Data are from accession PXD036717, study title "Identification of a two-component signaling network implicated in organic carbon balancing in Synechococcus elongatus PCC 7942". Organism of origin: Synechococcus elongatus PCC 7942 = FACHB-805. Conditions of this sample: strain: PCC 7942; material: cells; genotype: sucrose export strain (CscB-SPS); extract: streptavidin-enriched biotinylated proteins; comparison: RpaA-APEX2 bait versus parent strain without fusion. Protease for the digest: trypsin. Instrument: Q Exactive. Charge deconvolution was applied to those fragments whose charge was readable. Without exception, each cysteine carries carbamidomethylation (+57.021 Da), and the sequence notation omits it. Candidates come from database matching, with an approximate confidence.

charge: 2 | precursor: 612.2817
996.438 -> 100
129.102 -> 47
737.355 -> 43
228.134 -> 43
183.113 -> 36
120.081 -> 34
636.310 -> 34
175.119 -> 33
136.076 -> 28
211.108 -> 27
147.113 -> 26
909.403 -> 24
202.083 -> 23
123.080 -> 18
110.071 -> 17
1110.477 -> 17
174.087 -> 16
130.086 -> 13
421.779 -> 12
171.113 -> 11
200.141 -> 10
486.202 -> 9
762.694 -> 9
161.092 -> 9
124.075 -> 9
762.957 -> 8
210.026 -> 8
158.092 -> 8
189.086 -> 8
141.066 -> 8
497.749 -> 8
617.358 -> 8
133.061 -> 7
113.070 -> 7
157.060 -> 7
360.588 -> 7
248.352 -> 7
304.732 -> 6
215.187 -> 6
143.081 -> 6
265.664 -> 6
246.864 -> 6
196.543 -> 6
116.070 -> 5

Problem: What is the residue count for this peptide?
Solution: Residues: 11.

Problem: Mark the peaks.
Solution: F immonium = 120.081, y1-NH3 = 158.092, internal NS-CO = 174.087, y1 = 175.119, a2 = 200.141, internal NS = 202.083, b2-NH3 = 211.108, b2 = 228.134, y5 = 636.310, y6 = 737.355, y8 = 909.403, y9 = 996.438, y10 = 1110.477

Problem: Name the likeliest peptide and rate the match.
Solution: INSGDTGQFER
ID confidence: probable, 90%
Not ruled out: none in contention

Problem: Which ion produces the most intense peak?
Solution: At m/z 996.438: y9, corresponding to the last 9 residues (SGDTGQFER), charge 1+.

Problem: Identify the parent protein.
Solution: Iron-regulated ABC transporter membrane component SufB (Synpcc7942_1735, Q31MF4), residues 210 to 220.